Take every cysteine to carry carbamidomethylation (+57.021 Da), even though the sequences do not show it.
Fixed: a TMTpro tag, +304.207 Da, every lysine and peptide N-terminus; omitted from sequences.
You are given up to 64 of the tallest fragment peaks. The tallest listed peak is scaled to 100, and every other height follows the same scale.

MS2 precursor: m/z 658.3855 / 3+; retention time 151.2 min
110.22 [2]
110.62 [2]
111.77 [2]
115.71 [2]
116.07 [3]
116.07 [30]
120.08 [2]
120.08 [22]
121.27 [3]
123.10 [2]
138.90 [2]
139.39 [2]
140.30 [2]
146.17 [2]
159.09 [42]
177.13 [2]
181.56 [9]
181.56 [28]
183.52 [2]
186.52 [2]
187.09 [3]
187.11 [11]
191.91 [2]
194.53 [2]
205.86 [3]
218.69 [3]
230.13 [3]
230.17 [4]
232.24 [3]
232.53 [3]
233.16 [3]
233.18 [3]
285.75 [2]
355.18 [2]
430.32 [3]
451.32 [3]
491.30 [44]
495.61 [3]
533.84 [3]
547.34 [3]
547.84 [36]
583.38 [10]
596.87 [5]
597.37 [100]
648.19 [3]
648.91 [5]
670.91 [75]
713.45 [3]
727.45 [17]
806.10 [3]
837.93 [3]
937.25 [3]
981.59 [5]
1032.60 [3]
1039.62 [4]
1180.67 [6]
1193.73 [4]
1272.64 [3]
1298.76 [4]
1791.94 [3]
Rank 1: KEDLVFIFWAP [0.99]
Modified residues: only the fixed ones
Molecular formula: C85[13C]14H147N15[15N]4O22
Calculated mass: 1972.1319 Da
Mass error: +1.4 ppm
Explained intensity: 69%
Cleavages seen: 7 of 10
Neutral mass: 1972.135 Da
Stretches of unproven order: K1-D3, F8-W9
Fragment ions:
116.07 y1+
120.08 immonium F
159.09 immonium W
187.11 y2+
355.18 y3-H2O+
491.30 b3++
547.84 b4++
597.37 b5++
670.91 b6++
727.45 b7++
981.59 b3+
1193.73 b5+

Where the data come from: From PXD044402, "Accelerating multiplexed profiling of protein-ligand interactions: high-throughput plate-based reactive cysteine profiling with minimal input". Sample from Homo sapiens. Sample conditions: strain: HEK293T; material: cell lysate; extract: DBIA-labelled cysteine peptides, streptavidin enrichment. Enzyme: trypsin. Fragmentation was carried out by HCD, with Orbitrap Eclipse as the instrument.